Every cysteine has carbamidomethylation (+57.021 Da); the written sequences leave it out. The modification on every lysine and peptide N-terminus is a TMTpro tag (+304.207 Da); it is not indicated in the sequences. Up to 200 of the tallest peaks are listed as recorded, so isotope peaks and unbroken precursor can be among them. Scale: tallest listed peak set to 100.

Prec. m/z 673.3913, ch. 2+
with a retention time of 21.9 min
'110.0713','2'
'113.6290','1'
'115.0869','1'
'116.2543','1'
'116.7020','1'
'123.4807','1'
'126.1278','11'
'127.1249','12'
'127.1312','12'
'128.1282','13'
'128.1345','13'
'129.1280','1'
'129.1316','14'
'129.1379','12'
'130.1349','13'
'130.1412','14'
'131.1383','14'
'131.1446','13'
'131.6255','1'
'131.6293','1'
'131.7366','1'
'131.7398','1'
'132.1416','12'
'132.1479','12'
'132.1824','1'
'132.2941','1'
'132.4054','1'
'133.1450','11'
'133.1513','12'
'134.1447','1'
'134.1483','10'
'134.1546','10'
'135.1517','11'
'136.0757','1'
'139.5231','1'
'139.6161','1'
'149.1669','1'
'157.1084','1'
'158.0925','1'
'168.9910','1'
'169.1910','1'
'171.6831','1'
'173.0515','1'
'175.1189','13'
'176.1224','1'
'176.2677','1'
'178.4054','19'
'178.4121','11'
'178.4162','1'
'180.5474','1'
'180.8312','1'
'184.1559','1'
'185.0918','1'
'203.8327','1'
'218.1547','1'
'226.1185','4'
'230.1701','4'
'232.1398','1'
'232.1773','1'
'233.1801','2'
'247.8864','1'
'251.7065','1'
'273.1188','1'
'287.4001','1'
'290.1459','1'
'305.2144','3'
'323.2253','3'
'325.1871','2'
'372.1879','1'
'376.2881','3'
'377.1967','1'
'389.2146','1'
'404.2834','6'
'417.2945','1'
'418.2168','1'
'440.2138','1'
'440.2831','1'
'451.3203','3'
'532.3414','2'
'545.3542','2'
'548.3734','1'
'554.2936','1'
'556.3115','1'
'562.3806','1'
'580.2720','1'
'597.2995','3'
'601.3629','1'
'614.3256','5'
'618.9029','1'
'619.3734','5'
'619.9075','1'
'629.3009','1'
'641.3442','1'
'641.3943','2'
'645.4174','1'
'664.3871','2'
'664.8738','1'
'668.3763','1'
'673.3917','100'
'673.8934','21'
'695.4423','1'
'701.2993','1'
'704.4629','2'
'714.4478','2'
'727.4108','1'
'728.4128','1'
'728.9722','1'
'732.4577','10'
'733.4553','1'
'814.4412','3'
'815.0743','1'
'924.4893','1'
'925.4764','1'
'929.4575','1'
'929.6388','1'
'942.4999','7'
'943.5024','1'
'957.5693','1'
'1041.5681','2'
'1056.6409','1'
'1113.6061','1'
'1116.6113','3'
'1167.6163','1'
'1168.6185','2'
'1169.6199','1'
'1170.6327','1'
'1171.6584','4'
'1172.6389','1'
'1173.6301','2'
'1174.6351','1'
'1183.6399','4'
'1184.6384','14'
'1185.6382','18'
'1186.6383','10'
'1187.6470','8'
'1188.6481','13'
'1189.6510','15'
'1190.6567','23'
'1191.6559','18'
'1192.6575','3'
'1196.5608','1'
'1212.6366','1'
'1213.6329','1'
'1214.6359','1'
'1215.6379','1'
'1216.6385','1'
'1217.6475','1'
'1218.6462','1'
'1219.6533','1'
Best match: VQSLPQVDR
How sure: very strong, 99%
Next best: nothing close
PTMs: only the fixed ones
Molecular formula: C52[13C]7H101N15[15N]2O18
Calculated monoisotopic mass: 1344.7686 Da
Intensity explained: 65%
Bond coverage: 7 of 8
Source protein: MMS19 nucleotide excision repair protein homolog (MMS19, Q96T76)
Position in protein: 140-148
Order taken from the database: P5-Q6
Assignments:
tag reporter 126.1278
tag reporter 127.1249
tag reporter 127.1312
tag reporter 128.1282
tag reporter 128.1345
tag reporter 129.1280
tag reporter 129.1316
tag reporter 129.1379
tag reporter 130.1349
tag reporter 130.1412
tag reporter 131.1383
tag reporter 131.1446
tag reporter 132.1416
tag reporter 132.1479
tag reporter 133.1450
tag reporter 133.1513
tag reporter 134.1447
tag reporter 134.1483
tag reporter 134.1546
tag reporter 135.1517
y1-H2O 157.1084
y1-NH3 158.0925
y1 175.1189
y1 M+1 176.1224
y2-NH3 273.1188
y2 290.1459
whole tag 305.2144
internal PQV 325.1871
y3-NH3 372.1879
a1 376.2881
y3 389.2146
b1 404.2834
internal PQVD 440.2138
b2 532.3414
y5-NH3 597.2995
b3-H2O 601.3629
y5 614.3256
b3 619.3734
p-H2O++ 664.3871
p-NH3++ 664.8738
p++ 673.3917
p++ M+1 673.8934
a4 704.4629
b4-H2O 714.4478
y6 727.4108
y6 M+1 728.4128
b4 732.4577
b4 M+1 733.4553
y7 814.4412
y8-H2O 924.4893
y8-NH3 925.4764
y8 942.4999
y8 M+1 943.5024
b6 957.5693
b7 1056.6409
b8 1171.6584

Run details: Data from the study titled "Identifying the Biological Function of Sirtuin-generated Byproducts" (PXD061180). Taxonomy: Homo sapiens. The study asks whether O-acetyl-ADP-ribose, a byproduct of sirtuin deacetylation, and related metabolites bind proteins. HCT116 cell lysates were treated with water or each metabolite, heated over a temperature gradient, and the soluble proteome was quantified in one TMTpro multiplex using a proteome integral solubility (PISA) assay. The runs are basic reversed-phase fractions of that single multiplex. Experimental condition: strain: HCT116; material: cell lysate; extract: soluble fraction after 48-58 °C heat gradient; multiplexed treatments: water control, O-acetyl-ADP-ribose, ADP-ribose, nicotinamide, NAD, AMP (1 mM each). Cleavage enzyme: trypsin. Setup: Orbitrap Fusion Lumos, HCD.